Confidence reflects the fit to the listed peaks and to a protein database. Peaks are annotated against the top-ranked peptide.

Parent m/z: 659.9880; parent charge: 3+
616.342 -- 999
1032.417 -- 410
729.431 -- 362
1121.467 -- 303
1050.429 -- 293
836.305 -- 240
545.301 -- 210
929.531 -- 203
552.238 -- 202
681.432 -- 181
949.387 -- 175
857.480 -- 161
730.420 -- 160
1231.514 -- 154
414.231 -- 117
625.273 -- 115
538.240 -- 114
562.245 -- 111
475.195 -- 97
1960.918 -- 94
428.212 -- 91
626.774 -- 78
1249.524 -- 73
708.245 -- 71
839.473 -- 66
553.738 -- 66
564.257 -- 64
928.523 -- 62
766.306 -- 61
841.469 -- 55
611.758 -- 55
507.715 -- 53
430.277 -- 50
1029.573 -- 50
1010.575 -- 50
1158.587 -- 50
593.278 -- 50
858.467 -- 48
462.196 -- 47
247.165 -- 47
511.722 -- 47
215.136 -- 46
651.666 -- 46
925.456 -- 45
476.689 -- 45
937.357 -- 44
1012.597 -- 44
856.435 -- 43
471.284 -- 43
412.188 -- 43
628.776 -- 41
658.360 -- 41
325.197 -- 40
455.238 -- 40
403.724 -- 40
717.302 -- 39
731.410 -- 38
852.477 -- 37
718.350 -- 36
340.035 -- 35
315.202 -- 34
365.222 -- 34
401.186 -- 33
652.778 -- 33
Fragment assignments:
m/z 430.277: y4
m/z 545.301: y5 +D
m/z 616.342: y6 +A
m/z 729.431: y7 +L
m/z 365.222: y7(2+)
m/z 857.480: y8 +Q
m/z 928.523: y9 +A
m/z 1029.573: y10 +T
m/z 708.245: b5
m/z 836.305: b6 +Q
m/z 949.387: b7 +L
m/z 475.195: b7(2+)
m/z 1050.429: b8 +T
m/z 1121.467: b9 +A
m/z 1249.524: b10 +Q
m/z 625.273: b10(2+)
m/z 839.473: y8-18
m/z 1032.417: b8-18
m/z 552.238: b9-18(2+)
m/z 1231.514: b10-18
m/z 414.231: internal QLTA
m/z 428.212: internal QLAD
Putative peptide: C(cys)DRVDQLTAQLADLAAR
Estimated confidence: likely, 80%
Neutral mass: 1976.942 Da

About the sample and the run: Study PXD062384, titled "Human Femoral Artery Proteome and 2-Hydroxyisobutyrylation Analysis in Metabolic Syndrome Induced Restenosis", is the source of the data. The sample is from Homo sapiens. Peptides were generated by digestion with trypsin. The peptides were measured on timsTOF Pro. Where isotope peaks gave a fragment's charge, it was converted to its singly charged m/z.